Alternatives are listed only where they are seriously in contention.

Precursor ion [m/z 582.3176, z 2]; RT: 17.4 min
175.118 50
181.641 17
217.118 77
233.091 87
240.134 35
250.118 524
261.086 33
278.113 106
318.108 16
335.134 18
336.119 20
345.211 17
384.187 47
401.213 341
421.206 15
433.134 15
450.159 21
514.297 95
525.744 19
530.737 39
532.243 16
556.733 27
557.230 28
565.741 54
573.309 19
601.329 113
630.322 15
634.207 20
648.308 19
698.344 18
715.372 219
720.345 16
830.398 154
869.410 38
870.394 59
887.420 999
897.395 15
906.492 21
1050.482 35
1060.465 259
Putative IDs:
  EKYDAIVKPT (prob. 0.70)
  something else (prob. 0.30)
Peak annotations:
175.118 50 n/a
181.641 17 n/a
217.118 77 y2
233.091 87 n/a
240.134 35 b2-H2O
250.118 524 n/a
261.086 33 n/a
278.113 106 n/a
318.108 16 n/a
335.134 18 n/a
336.119 20 n/a
345.211 17 y3
384.187 47 n/a
401.213 341 b7-H2O++
421.206 15 b3
433.134 15 n/a
450.159 21 n/a
514.297 95 n/a
525.744 19 n/a
530.737 39 n/a
532.243 16 n/a
556.733 27 n/a
557.230 28 n/a
565.741 54 n/a
573.309 19 precursor-H2O++
601.329 113 n/a
630.322 15 n/a
634.207 20 n/a
648.308 19 n/a
698.344 18 n/a
715.372 219 n/a
720.345 16 b6
830.398 154 n/a
869.410 38 n/a
870.394 59 n/a
887.420 999 n/a
897.395 15 n/a
906.492 21 y8
1050.482 35 n/a
1060.465 259 n/a

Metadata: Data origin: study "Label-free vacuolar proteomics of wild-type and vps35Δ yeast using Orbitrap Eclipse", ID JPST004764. Material from Saccharomyces cerevisiae was analysed. The sample: strain: BY4741; material: isolated vacuoles; genotype: wild type; time: stationary phase. Digest: trypsin. Instrument used: Orbitrap Eclipse. Fragmentation used: HCD.